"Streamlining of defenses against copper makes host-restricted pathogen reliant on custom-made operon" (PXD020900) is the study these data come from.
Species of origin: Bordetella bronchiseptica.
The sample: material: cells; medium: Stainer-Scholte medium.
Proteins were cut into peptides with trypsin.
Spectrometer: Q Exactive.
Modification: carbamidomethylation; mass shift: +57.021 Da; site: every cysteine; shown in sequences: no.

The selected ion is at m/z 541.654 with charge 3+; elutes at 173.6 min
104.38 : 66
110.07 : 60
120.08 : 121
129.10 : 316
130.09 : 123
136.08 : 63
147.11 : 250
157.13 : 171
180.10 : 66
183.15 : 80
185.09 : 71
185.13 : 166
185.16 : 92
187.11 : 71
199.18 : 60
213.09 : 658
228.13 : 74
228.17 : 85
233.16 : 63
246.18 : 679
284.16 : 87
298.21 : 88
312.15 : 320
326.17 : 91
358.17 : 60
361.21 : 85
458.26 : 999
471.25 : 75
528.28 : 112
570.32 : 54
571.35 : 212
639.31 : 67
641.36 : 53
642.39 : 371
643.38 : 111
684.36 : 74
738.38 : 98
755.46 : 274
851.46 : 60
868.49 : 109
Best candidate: INKDVNALLALPDVK
Match probability: 0.99
Modified residues: none
Chemical formula: C73H127N19O22
Monoisotopic mass: 1621.9403 Da
Matched intensity: 83%
Bonds covered: 11 of 14
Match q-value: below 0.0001
Observed mass: 1621.940 Da
Residues whose order the peaks leave open: I1-N2, K3-D4, A7-L8
Assignments:
mz,ion
458.26,y4
246.18,y2
213.09,internal-PD
642.39,y6
312.15,internal-PDV
129.10,y1-H2O
755.46,y7
147.11,y1
571.35,y5
157.13,internal-AL-CO
185.13,internal-AL
130.09,y1-NH3
868.49,b8
738.38,b7-NH3
326.17,internal-LPD
298.21,internal-ALL
361.21,y3
228.17,y2-H2O
471.25,b4
228.13,b2
684.36,b6
185.09,internal-PD-CO
851.46,b8-NH3
358.17,internal-NKD
570.32,b5